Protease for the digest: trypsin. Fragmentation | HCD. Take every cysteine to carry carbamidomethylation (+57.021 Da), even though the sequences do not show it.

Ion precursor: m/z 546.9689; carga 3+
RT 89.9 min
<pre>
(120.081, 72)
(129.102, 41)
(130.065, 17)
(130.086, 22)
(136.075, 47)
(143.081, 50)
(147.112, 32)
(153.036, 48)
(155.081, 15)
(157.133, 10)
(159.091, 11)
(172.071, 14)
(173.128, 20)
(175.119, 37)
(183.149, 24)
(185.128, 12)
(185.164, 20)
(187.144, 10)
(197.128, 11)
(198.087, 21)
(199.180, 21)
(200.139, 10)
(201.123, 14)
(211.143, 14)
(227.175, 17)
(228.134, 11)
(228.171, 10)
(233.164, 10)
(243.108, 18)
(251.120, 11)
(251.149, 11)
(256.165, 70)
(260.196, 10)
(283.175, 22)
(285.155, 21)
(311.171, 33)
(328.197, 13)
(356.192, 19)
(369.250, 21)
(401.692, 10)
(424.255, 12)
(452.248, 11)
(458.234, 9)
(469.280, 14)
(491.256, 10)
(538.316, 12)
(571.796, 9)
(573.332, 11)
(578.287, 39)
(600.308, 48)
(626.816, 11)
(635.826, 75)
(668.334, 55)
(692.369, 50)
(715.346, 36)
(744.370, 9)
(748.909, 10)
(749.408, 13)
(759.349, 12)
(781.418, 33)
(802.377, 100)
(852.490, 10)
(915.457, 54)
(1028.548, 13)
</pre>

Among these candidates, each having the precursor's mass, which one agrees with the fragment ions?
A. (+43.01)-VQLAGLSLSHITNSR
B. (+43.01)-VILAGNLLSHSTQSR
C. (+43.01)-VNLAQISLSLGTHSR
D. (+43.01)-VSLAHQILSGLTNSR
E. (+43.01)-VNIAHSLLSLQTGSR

B, namely (+43.01)-VILAGNLLSHSTQSR. Matches (b and y ions) = 3 for A, 17 for B, 3 for C, 3 for D and 3 for E.

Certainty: 99%
Matched peaks:
mz,ion
175.119,y1
491.256,y4
578.287,y5
715.346,y6
802.377,y7
401.692,y7++
915.457,y8
458.234,y8++
1028.548,y9
571.796,y10++
600.308,y11++
635.826,y12++
692.369,y13++
748.909,y14++
143.081,b1
256.165,b2
369.250,b3
626.816,y12-H2O++
228.171,a2
157.133,int. LA-CO
172.071,int. GN
173.128,int. LS-CO
185.128,int. LA
199.180,int. IL-CO
200.139,int. NL-CO
201.123,int. LS
227.175,int. IL
228.134,int. NL
243.108,int. AGN
285.155,int. GNL
356.192,int. LAGN
749.408,y14++ M+1